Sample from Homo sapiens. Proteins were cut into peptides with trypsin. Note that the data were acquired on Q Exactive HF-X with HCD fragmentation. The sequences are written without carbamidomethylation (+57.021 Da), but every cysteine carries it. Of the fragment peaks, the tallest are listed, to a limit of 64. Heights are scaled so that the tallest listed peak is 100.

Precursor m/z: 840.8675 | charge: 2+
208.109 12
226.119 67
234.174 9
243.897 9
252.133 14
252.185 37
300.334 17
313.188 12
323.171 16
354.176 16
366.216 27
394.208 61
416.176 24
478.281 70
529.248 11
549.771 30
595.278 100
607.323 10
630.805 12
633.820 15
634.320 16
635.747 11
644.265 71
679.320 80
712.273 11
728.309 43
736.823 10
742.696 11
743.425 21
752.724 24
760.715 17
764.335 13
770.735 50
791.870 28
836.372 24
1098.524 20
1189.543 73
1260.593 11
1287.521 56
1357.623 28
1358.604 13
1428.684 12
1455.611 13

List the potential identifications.
GPAPAPQQCS(ph)EPETK(+4) (confidence 99%)

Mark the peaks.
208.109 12 b3-H2O
226.119 67 b3
234.174 9 y2-H2O
243.897 9 unassigned
252.133 14 unassigned
252.185 37 y2
300.334 17 unassigned
313.188 12 unassigned
323.171 16 b4
354.176 16 int(PQQ)
366.216 27 a5
394.208 61 b5
416.176 24 unassigned
478.281 70 y4
529.248 11 unassigned
549.771 30 unassigned
595.278 100 y10-H3PO4 2+
607.323 10 y5
630.805 12 unassigned
633.820 15 unassigned
634.320 16 unassigned
635.747 11 y10-NH3 2+
644.265 71 y10 2+
679.320 80 y12-H3PO4 2+
712.273 11 unassigned
728.309 43 y12 2+
736.823 10 unassigned
742.696 11 unassigned
743.425 21 unassigned
752.724 24 unassigned
760.715 17 unassigned
764.335 13 unassigned
770.735 50 unassigned
791.870 28 p-H3PO4 2+
836.372 24 y7-H3PO4
1098.524 20 unassigned
1189.543 73 y10-H3PO4
1260.593 11 unassigned
1287.521 56 y10
1357.623 28 y12-H3PO4
1358.604 13 unassigned
1428.684 12 y13-H3PO4
1455.611 13 y12

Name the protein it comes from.
Rab-like protein 6 (RABL6, Q3YEC7), residues 483 to 497.

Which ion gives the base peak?
The peak at m/z 595.278 is the ion y10-H3PO4 2+, which here means the last 10 residues (PQQCSEPETK), charge 2+ after loss of phosphoric acid.

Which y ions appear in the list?
y2, y4, y5, y10 and y12.